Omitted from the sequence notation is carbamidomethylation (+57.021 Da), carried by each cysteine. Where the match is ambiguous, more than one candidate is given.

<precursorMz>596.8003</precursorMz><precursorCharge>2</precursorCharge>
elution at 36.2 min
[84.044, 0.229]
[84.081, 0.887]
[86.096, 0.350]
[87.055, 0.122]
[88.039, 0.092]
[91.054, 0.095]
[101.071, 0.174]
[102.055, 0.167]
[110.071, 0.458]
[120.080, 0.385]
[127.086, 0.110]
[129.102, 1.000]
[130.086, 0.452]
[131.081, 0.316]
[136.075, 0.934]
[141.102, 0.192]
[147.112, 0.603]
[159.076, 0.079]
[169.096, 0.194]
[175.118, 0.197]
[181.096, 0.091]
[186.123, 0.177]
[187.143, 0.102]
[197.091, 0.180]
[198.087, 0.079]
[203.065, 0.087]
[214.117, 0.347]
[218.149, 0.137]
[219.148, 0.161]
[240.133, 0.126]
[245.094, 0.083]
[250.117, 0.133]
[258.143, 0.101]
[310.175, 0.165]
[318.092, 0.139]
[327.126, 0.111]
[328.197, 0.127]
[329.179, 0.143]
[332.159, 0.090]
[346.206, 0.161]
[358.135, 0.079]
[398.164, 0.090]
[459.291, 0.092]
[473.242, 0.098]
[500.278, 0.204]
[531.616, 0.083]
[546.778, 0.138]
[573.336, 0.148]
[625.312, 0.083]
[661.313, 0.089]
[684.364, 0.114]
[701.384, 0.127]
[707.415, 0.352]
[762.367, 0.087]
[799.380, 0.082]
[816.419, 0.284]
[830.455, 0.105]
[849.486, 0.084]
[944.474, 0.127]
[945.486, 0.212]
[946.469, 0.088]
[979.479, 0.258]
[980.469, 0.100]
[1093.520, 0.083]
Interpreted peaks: y1 +K at 147.112 | y2 +A at 218.149 | y3 +Q at 346.206 | y4 +I at 459.291 | y5 +N at 573.336 | y6 +Q at 701.384 | y7 +D at 816.419 | y8 +Y at 979.479 | y9 +N at 1093.520 | b2 +VN at 214.117 | y1-H2O at 129.102 | y1-NH3 at 130.086 | y3-H2O at 328.197 | y3-NH3 at 329.179 | y6-NH3 at 684.364 | y7-NH3 at 799.380 | b2-NH3 at 197.091 | a2 at 186.123 | internal DQN at 358.135 | imm(Q-NH3) at 84.044 | imm(K-NH3) at 84.081 | imm(L/I) at 86.096 | imm(N) at 87.055 | imm(D) at 88.039 | imm(Q) at 101.071 | imm(Y) at 136.075
Top candidate: VNYDQNIQAK - 99%
Modified residues: none; Chemical formula: C51H81N15O18; Calculated mass: 1191.5884 Da; Error: -2.0 ppm; Intensity explained: 57%; Backbone bonds with an ion: 9 of 9; Source protein: non-specific serine/threonine protein kinase (MEDL_58966, A0A8S3UKW2)

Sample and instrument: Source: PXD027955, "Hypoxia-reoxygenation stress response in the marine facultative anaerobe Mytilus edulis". Derived from Mytilus edulis. Conditions of this sample: material: digestive gland mitochondria; extract: phosphoprotein enrichment; treatment: hypoxia-reoxygenation (10 min anoxia, 15 min reoxygenation). The proteins had been digested by trypsin. What were the spectra measured on? Q Exactive.